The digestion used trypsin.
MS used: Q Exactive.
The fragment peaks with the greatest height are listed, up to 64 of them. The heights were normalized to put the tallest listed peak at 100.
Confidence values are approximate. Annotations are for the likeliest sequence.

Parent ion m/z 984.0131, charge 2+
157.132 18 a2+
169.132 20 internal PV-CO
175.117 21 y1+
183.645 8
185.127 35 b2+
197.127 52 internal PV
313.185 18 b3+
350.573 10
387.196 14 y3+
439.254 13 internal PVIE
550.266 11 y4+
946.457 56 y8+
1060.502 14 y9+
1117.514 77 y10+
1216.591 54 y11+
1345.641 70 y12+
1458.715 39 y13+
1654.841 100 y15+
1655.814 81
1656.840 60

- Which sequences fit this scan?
  1. ALQPVIEVGNPLGEYPDR	near certain

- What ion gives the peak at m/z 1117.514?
  m/z 1117.514 is assigned as y10+, that is, the last 10 residues (GNPLGEYPDR), charge 1+.

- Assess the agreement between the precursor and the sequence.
  The expected m/z is 984.0153, making the error -2.2 ppm.

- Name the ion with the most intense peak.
  At m/z 1654.841: y15+, corresponding to the last 15 residues (PVIEVGNPLGEYPDR), charge 1+.